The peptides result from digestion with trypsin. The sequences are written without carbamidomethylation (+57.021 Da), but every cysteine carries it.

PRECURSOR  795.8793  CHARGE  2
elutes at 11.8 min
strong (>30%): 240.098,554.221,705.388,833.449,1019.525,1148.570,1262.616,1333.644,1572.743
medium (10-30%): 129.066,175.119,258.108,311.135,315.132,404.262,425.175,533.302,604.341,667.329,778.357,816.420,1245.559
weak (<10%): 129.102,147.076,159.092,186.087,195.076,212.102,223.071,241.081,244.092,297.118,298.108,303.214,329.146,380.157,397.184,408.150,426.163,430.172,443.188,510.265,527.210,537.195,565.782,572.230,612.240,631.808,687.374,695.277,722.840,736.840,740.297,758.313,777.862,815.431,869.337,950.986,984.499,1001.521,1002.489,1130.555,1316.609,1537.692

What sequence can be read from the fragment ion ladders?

The precursor's neutral mass is 1589.744 Da, given m/z 795.8793 and charge 2+.

y series, C-terminal residue first, counted from water plus a proton (19.018):
y1 175.119: +156.101 = R
y2 303.214: +128.095 = K
y3 404.262: +101.048 = T
y4 533.302: +129.040 = E
y5 604.341: +71.039 = A
y6 705.388: +101.047 = T
y7 833.449: +128.061 = Q
y8 1019.525: +186.076 = W
y9 1148.570: +129.045 = E
y10 1262.616: +114.046 = N
y11 1333.644: +71.028 = A
Last y -> MH+ (whole peptide): 257.11 = possibly A + W, or E + Q (order not shown)

b ladder as read from the N-terminus, with a proton (1.007) as the base:
b2 258.108: +257.101 = possibly A + W, or C(+57.02) + P, or E + Q (order not shown)
b3 329.146: +71.038 = A
b4 443.188: +114.042 = N
b5 572.230: +129.042 = E
b6 758.313: +186.083 = W

These steps get as far as <257.101>ANEWQTAETKR, leaving the gaps open.

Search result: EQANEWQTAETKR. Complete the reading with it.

257.101: EQ, 257.101 by calculation
Calculated mass 1589.743 Da; observed 1589.744 Da.

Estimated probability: 99%
Fragment ions:
| m/z | ion |
|---|---|
| 159.092 | Imm-W |
| 175.119 | y1 |
| 186.087 | internal AN |
| 240.098 | b2-H2O |
| 241.081 | b2-NH3 |
| 244.092 | internal NE |
| 258.108 | b2 |
| 297.118 | internal ANE-H2O |
| 303.214 | y2 |
| 311.135 | b3-H2O |
| 315.132 | internal ANE |
| 329.146 | b3 |
| 404.262 | y3 |
| 425.175 | b4-H2O |
| 426.163 | b4-NH3 |
| 430.172 | internal NEW |
| 443.188 | b4 |
| 510.265 | y8++ |
| 533.302 | y4 |
| 554.221 | b5-H2O |
| 565.782 | y9-H2O++ |
| 572.230 | b5 |
| 604.341 | y5 |
| 631.808 | y10++ |
| 667.329 | y11++ |
| 687.374 | y6-H2O |
| 705.388 | y6 |
| 722.840 | y12-NH3++ |
| 740.297 | b6-H2O |
| 758.313 | b6 |
| 815.431 | y7-H2O |
| 816.420 | y7-NH3 |
| 833.449 | y7 |
| 869.337 | b7-NH3 |
| 1001.521 | y8-H2O |
| 1019.525 | y8 |
| 1130.555 | y9-H2O |
| 1148.570 | y9 |
| 1262.616 | y10 |
| 1333.644 | y11 |